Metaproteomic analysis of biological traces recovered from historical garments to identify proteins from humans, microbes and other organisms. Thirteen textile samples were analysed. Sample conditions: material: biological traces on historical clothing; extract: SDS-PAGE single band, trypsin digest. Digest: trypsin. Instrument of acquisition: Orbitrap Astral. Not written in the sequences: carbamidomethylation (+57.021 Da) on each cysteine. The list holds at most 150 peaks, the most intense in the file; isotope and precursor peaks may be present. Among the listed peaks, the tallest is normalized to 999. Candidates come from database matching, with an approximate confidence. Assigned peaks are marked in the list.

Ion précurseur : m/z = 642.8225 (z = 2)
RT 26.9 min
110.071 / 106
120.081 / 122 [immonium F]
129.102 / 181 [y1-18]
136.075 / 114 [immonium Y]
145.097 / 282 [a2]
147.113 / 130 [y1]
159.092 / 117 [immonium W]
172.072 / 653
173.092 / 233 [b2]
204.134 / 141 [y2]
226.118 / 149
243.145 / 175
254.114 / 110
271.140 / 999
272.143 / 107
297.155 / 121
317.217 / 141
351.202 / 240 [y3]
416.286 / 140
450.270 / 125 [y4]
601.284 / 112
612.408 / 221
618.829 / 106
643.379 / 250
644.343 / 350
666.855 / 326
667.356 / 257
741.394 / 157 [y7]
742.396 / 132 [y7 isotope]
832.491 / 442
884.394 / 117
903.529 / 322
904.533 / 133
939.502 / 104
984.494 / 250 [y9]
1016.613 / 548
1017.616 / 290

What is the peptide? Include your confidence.
#1 TAQGWGYAVFGK, probability 0.99

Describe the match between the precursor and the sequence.
The computed m/z is 642.8222; the error is therefore +0.4 ppm.

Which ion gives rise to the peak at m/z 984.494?
Peak at m/z 984.494, assigned y9: the last 9 residues (GWGYAVFGK), charge 1+.

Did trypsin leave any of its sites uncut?
Zero.